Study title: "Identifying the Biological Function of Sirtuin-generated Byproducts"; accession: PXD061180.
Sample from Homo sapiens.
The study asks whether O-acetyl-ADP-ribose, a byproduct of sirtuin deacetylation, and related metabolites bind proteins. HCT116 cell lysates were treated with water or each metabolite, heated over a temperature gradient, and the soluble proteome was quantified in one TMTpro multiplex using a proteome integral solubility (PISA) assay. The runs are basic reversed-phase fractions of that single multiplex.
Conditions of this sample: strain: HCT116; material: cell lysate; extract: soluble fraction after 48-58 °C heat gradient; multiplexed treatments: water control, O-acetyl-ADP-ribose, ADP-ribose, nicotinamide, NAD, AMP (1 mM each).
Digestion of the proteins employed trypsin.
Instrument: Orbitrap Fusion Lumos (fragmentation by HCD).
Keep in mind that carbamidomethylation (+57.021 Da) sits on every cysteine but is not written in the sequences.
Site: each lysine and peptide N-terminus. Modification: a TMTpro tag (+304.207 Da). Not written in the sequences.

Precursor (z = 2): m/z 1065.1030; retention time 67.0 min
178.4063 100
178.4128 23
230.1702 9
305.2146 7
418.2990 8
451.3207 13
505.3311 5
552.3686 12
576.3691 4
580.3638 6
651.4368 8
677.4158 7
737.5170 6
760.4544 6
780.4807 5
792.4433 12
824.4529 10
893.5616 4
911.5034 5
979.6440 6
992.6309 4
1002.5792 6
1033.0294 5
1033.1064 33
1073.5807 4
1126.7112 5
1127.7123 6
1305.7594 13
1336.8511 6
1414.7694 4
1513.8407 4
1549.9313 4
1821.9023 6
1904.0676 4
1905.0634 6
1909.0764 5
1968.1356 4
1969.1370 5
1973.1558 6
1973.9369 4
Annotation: 451.3207 y1 +K; 552.3686 y2 +T; 651.4368 y3 +V; 780.4807 y4 +E; 893.5616 y5 +L; 992.6309 y6 +V; 1305.7594 y9 +PTD; 418.2990 b1 +L; 505.3311 b2 +S; 576.3691 b3 +A; 677.4158 b4 +T; 824.4529 b5 +M(ox); 760.4544 b5-CH4SO; 1073.5807 b8-CH4SO; 1414.7694 b11-CH4SO; 1513.8407 b12-CH4SO; 1033.1064 precursor-CH4SO++; 305.2146 tag ion
Plausible peptides: {"LSATM(ox)PTDVLEVTK": "confident"}
Molecular formula: C81[13C]14H163N17[15N]4O30S; Theoretical neutral mass: 2128.1947 Da; Explained intensity: 39%; Cleavages seen: 11 of 13; Observed mass: 2128.191 Da; Specificity: one end was not made by the enzyme; Order not fixed by the main ion series: P6-D8